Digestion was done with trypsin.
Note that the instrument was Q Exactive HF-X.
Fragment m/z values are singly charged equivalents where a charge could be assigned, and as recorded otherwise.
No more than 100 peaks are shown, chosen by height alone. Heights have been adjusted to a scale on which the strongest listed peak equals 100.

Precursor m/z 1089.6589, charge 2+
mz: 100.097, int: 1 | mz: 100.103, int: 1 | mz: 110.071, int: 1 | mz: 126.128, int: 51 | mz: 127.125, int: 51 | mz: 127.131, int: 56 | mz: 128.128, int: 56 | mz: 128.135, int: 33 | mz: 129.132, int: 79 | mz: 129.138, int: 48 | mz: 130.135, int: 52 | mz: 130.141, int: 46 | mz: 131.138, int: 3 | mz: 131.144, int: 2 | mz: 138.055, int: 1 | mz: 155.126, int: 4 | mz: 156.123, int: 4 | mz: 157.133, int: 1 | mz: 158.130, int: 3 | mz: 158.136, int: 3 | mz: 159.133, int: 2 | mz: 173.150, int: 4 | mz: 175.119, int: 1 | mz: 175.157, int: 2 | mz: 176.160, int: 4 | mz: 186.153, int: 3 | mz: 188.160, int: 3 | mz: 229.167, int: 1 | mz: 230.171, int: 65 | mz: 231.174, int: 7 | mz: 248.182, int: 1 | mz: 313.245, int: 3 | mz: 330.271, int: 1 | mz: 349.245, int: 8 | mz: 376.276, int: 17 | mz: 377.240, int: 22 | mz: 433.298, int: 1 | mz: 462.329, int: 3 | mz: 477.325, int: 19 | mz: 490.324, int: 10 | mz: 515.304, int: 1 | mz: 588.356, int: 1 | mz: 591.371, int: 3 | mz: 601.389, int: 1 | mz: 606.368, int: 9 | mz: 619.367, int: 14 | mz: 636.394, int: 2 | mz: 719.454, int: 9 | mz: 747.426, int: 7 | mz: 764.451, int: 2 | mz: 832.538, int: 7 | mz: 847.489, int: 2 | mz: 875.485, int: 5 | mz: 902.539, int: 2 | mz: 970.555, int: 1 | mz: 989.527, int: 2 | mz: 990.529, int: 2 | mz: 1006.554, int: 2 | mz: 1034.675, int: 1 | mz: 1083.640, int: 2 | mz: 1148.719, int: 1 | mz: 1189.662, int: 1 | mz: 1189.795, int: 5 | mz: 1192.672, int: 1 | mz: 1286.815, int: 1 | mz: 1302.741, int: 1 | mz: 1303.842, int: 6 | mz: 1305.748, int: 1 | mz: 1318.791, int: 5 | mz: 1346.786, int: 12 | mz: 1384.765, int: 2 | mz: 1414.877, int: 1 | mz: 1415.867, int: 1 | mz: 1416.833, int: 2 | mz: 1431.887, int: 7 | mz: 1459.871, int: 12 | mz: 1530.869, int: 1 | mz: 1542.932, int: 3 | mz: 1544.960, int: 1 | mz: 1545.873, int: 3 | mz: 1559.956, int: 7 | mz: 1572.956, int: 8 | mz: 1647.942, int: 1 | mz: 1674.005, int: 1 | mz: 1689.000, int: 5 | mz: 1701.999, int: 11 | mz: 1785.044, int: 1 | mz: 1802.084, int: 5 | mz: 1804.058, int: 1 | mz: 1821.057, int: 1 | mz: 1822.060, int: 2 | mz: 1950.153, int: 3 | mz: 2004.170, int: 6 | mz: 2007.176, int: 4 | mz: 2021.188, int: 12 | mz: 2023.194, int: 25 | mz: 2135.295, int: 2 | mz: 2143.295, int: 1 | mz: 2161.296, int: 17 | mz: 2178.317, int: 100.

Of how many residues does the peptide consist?
Length: 12 residues.

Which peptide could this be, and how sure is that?
(tmt)-FLEQQNK(tmt)LLETK(tmt)
Estimated confidence: confident

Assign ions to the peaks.
2178.317 is prec, 129.132 is tag reporter, 230.171 is whole tag, 127.131 is tag reporter, 128.128 is tag reporter, 130.135 is tag reporter, 126.128 is tag reporter, 127.125 is tag reporter, 129.138 is tag reporter, 130.141 is tag reporter, 128.135 is tag reporter, 377.240 is b1, 477.325 is y2, 376.276 is y1, 619.367 is b3, 1346.786 is b7, 1459.871 is b8, 1701.999 is b10, 490.324 is b2, 606.368 is y3, 719.454 is y4, 349.245 is a1, 1572.956 is b9, 1431.887 is y8, 1559.956 is y9, 231.174 is whole tag+i, 747.426 is b4, 832.538 is y5, 1303.842 is y7, 1189.795 is y6, 875.485 is b5, 1802.084 is y11, 1318.791 is a7, 1689.000 is y10, 131.138 is tag reporter, 462.329 is a2, 591.371 is a3, 1542.932 is y9-NH3, 131.144 is tag reporter, 989.527 is b6, 847.489 is a5, 1414.877 is y8-NH3, 588.356 is y3-H2O, 1544.960 is a9, 1785.044 is b11-H2O, 1286.815 is y7-NH3, 1674.005 is a10

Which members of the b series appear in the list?
b1, b2, b3, b4, b5, b6, b7, b8, b9 and b10.

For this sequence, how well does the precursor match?
The theoretical m/z is 1089.6587, which gives an error of +0.2 ppm.